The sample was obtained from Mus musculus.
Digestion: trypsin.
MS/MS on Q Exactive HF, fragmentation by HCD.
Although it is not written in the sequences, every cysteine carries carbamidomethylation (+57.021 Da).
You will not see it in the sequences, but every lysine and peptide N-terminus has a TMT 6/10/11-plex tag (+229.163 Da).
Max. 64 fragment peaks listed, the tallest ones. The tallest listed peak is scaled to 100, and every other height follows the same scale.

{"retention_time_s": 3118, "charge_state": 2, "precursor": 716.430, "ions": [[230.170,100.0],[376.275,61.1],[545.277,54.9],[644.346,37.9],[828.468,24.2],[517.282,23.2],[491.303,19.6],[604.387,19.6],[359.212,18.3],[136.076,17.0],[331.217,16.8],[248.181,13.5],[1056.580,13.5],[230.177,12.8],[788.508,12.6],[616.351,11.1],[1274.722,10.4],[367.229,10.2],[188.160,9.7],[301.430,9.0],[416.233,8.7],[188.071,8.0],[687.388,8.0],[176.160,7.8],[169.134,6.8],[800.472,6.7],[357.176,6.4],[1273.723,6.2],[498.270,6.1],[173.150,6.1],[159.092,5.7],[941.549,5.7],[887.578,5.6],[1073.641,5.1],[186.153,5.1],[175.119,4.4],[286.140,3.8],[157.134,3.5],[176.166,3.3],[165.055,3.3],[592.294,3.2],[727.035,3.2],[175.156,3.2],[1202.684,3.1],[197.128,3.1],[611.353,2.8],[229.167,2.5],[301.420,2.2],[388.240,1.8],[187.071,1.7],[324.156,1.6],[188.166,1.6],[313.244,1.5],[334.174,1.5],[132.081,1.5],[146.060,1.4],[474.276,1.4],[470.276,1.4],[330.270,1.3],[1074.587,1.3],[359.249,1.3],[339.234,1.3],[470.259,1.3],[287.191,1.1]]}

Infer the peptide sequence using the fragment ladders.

Since the precursor at m/z 716.430 has charge 2+, its neutral mass is 1430.845 Da.

y series, read from the C-terminus, beginning at water plus a proton (19.018):
y1 376.275: +357.257 = K(+229.16)
y2 491.303: +115.028 = D
y3 604.387: +113.084 = L/I
y5 788.508: +184.121 = a gap, perhaps A + L/I
y6 887.578: +99.070 = V
y 1073.641: +186.063 = a gap, perhaps W, or A + D, or E + G
Between the last y ion and the whole peptide (MH+): 358.21 = E with the terminal +229.16

With a proton (1.007) as the starting point, the b ladder from the N-terminus reads:
b1 359.212: +358.205 = E with the terminal +229.16
b2 416.233: +57.021 = G
b3 545.277: +129.044 = E
b4 644.346: +99.069 = V
b6 828.468: +184.122 = a gap, perhaps A + L/I
b7 941.549: +113.081 = L/I
b8 1056.580: +115.031 = D
Subtract the last b ion from the whole peptide (MH+, less water): 357.26 = K(+229.16)

So far the sequence reads EGEV<gap 184.122>LDK, with masses in place of the unread parts. L stands for leucine or isoleucine, which have the same mass.

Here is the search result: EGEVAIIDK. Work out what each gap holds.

AI accounts for the 184.122 gap (calc. 184.121).
Calculated mass 1430.839 Da; observed 1430.845 Da.

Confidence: 99%
Fragment annotation: {"int. GE": 187.071, "tag ion": 230.170, "int. GEV": 286.140, "a1": 331.217, "int. GEVA": 357.176, "b1": 359.212, "y1-17": 359.249, "y1": 376.275, "a2": 388.240, "b2": 416.233, "y2-17": 474.276, "y2": 491.303, "a3": 517.282, "b3": 545.277, "y3": 604.387, "a4": 616.351, "b4": 644.346, "y5": 788.508, "a6": 800.472, "b6": 828.468, "y6": 887.578, "b7": 941.549, "b8": 1056.580, "y8": 1073.641}